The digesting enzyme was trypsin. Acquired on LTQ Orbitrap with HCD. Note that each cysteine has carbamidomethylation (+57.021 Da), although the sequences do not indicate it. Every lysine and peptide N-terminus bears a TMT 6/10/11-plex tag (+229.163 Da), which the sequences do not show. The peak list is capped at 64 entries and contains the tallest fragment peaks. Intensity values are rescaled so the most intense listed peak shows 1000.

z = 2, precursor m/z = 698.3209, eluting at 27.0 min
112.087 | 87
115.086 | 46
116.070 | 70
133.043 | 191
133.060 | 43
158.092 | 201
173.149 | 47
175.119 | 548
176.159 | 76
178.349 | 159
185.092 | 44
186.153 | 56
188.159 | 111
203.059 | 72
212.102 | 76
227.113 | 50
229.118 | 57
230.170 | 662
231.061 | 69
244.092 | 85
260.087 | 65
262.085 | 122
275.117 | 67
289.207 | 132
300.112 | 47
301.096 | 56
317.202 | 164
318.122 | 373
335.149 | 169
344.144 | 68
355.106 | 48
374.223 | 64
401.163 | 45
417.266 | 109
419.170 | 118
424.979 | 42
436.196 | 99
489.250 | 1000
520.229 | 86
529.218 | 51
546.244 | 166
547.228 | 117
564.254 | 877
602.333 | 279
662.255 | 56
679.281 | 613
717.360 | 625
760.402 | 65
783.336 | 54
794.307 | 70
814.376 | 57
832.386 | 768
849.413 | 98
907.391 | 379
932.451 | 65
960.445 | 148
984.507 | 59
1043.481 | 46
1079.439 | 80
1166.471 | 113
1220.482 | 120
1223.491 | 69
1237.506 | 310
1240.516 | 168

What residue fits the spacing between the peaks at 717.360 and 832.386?
A difference of 115.026 is observed; it matches aspartate (D), residue mass 115.027.

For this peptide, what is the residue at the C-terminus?
R (arginine).

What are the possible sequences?
SGDLDDQTCR - near certain, 99%

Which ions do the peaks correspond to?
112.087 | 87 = immonium R-NH3
115.086 | 46 = ?
116.070 | 70 = ?
133.043 | 191 = immonium C(cam)
133.060 | 43 = ?
158.092 | 201 = y1-NH3
173.149 | 47 = ?
175.119 | 548 = y1
176.159 | 76 = ?
178.349 | 159 = ?
185.092 | 44 = ?
186.153 | 56 = ?
188.159 | 111 = ?
203.059 | 72 = ?
212.102 | 76 = ?
227.113 | 50 = ?
229.118 | 57 = DL internal
230.170 | 662 = cleaved tag
231.061 | 69 = DD internal
244.092 | 85 = DQ internal
260.087 | 65 = ?
262.085 | 122 = TC internal
275.117 | 67 = ?
289.207 | 132 = a1
300.112 | 47 = ?
301.096 | 56 = ?
317.202 | 164 = b1
318.122 | 373 = y2-NH3
335.149 | 169 = y2
344.144 | 68 = DLD internal
355.106 | 48 = ?
374.223 | 64 = b2
401.163 | 45 = GDLD internal
417.266 | 109 = ?
419.170 | 118 = y3-NH3
424.979 | 42 = ?
436.196 | 99 = y3
489.250 | 1000 = b3
520.229 | 86 = ?
529.218 | 51 = ?
546.244 | 166 = y4-H2O
547.228 | 117 = y4-NH3
564.254 | 877 = y4
602.333 | 279 = b4
662.255 | 56 = y5-NH3
679.281 | 613 = y5
717.360 | 625 = b5
760.402 | 65 = ?
783.336 | 54 = ?
794.307 | 70 = y6
814.376 | 57 = b6-H2O
832.386 | 768 = b6
849.413 | 98 = ?
907.391 | 379 = y7
932.451 | 65 = a7
960.445 | 148 = b7
984.507 | 59 = ?
1043.481 | 46 = b8-H2O
1079.439 | 80 = y9
1166.471 | 113 = ?
1220.482 | 120 = ?
1223.491 | 69 = ?
1237.506 | 310 = ?
1240.516 | 168 = ?

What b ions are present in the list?
b1, b2, b3, b4, b5, b6 and b7.